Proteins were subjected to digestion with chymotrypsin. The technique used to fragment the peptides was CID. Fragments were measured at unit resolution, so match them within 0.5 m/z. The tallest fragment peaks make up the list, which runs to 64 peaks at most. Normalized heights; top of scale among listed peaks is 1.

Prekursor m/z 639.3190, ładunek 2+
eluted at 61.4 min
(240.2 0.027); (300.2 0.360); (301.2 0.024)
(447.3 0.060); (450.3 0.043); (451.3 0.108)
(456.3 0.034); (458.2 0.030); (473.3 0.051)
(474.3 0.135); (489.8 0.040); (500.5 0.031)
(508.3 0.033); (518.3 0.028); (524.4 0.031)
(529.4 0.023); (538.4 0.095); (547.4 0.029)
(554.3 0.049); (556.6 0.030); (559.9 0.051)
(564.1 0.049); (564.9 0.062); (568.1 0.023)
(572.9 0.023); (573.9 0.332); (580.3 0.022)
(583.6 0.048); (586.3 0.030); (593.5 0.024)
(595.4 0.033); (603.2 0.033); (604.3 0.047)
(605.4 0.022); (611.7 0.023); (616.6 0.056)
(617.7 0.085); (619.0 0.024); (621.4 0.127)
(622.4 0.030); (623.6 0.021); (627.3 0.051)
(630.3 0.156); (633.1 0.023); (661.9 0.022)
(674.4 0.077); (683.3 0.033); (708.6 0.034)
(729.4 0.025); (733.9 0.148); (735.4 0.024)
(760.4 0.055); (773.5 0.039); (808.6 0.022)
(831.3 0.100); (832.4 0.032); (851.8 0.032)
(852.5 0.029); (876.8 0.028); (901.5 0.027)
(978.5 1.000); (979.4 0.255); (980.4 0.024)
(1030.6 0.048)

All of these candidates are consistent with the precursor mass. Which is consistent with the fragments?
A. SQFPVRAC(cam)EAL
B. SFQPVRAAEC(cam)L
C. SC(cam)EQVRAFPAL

Select C (SC(cam)EQVRAFPAL). Counting the matched b and y ions gives 5 for A, 3 for B and 16 for C.

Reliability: high, 99%
Peak annotations: 300.2 y3+, 447.3 y4+, 518.3 y5+, 674.4 y6+, 773.5 y7+, 901.5 y8+, 451.3 y8++, 1030.6 y9+, 604.3 b5+, 760.4 b6+, 831.3 b7+, 978.5 b8+, 538.4 b9++, 573.9 b10++, 586.3 b5-H2O+, 630.3 parent-H2O++, 605.4 b5+ 13C, 832.4 b7+ 13C, 979.4 b8+ 13C